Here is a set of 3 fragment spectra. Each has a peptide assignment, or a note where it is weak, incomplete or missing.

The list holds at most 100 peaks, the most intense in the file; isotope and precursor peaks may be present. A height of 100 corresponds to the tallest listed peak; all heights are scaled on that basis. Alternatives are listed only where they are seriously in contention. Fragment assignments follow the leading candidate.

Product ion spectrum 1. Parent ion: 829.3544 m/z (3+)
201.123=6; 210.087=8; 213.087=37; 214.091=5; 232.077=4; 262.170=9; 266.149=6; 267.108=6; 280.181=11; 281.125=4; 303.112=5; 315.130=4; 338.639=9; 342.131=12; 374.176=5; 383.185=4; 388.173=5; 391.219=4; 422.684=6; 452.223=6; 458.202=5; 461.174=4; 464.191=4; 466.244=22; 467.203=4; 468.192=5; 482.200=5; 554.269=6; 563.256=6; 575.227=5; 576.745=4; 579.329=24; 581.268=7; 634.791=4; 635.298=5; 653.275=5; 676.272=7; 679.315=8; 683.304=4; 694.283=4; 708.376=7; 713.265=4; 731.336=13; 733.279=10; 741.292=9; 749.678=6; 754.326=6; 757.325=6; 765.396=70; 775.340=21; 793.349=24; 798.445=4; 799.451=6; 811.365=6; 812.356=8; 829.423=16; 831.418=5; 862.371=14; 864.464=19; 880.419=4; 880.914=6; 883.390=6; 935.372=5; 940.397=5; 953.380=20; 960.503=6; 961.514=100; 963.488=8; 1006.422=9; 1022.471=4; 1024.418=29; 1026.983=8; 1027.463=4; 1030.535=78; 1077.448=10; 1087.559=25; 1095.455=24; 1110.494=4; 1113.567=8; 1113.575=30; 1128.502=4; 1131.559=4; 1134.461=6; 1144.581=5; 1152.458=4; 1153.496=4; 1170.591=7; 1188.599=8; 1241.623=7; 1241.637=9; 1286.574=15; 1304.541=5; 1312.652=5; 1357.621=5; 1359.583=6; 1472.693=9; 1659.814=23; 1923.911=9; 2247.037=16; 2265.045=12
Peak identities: no ion series assigned
Shortlist: no confident match

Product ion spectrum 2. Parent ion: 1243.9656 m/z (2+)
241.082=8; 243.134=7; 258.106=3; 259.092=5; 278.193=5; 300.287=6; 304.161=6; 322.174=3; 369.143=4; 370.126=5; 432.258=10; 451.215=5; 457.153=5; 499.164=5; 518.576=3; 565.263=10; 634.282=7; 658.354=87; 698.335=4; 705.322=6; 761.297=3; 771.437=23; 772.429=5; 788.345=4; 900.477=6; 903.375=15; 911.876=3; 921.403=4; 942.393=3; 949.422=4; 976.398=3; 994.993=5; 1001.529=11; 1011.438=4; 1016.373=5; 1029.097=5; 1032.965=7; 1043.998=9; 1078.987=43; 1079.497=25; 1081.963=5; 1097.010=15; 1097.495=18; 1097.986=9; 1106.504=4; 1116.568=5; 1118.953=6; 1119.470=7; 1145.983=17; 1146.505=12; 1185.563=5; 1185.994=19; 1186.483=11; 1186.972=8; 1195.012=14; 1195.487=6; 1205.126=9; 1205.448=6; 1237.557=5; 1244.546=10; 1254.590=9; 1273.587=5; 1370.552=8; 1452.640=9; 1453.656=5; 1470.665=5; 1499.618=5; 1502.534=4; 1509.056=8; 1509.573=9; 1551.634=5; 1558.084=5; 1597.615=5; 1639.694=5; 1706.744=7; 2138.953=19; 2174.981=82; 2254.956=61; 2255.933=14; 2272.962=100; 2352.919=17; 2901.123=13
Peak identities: 304.161 y2 +ER, 432.258 y3 +K, 658.354 y5 +PE, 771.437 y6 +L, 900.477 y7 +E, 1001.529 y8 +T, 1116.568 y9 +D, 1499.618 y12 +ESS(+79.97), 1185.563 y10-H3PO4, 1639.694 y14-H3PO4, 322.174 b3-H2O, 451.215 b4-H2O, 565.263 b5-H2O
Shortlist: {"EPLENS(+79.97)AS(+79.97)ESS(+79.97)DTELPEKER": "leaning", "EPLENS(+79.97)ASES(+79.97)S(+79.97)DTELPEKER": "doubtful", "EPLENS(+79.97)AS(+79.97)ES(+79.97)SDTELPEKER": "doubtful"}
Localization is not certain.

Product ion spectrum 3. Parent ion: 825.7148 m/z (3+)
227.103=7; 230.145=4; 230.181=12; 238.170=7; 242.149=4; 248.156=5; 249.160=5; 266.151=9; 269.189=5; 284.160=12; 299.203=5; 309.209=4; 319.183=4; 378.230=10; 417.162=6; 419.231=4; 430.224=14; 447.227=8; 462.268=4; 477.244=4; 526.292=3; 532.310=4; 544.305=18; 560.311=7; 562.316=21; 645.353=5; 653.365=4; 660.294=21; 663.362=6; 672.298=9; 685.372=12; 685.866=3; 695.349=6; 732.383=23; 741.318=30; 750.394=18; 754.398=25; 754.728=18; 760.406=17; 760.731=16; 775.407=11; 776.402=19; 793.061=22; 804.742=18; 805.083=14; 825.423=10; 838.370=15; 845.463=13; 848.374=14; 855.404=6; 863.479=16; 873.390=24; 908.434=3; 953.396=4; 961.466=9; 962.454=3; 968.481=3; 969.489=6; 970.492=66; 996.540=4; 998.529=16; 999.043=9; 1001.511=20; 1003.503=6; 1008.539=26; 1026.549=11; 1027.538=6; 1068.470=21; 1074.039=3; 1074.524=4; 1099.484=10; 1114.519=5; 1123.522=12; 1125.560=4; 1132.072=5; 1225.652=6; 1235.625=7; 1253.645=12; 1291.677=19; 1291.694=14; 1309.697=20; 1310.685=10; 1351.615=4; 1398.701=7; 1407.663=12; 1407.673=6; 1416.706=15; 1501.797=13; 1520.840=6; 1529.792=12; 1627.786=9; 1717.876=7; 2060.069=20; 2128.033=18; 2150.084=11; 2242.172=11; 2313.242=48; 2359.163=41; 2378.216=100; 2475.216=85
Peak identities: 238.170 y2 +SK(+4.03), 309.209 y3 +A, 660.294 y6 +PSS(+79.97), 848.374 y8 +ST, 961.466 y9 +L, 1407.673 y13, 248.156 b2 +K(+4.03)D, 672.298 b5 +TC(+57.02)Y, 1068.470 b8 +S(+79.97)PK(+4.03), 1351.615 b11 +PSV, 1627.786 b13 +YL, 908.434 b15++ +ST, 378.230 y4-H3PO4, 562.316 y6-H3PO4, 663.362 y7-H3PO4, 750.394 y8-H3PO4, 863.479 y9-H3PO4, 1026.549 y10-H3PO4, 1309.697 y13-H3PO4, 230.145 b2-H2O, 741.318 b6-H3PO4, 838.370 b7-H3PO4, 970.492 b8-H3PO4, 1253.645 b11-H3PO4, 1416.706 b12-H3PO4, 1529.792 b13-H3PO4, 1717.876 b15-H3PO4, 793.061 prec-H3PO4+++, 266.151 internal-PSV-H2O, 284.160 internal-PSV, 447.227 internal-PSVY, 560.311 internal-PSVYL
Shortlist: {"K(+4.03)DTC(+57.02)YS(+79.97)PK(+4.03)PSVYLSTPSS(+79.97)ASK(+4.03)": "leaning", "K(+4.03)DTC(+57.02)YS(+79.97)PK(+4.03)PSVYLSTPS(+79.97)SASK(+4.03)": "doubtful"}
Localization is not certain.

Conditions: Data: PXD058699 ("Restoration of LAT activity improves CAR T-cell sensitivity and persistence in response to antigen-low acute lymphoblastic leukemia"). The biological source of the sample is Homo sapiens. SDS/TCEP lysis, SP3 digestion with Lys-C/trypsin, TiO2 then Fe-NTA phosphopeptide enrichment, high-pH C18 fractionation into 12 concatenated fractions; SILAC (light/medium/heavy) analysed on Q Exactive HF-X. Protease used: trypsin. Spectrometer: Q Exactive HF-X. These are deconvoluted peaks, so an ion of higher charge, the precursor included, can appear at its 1+ m/z.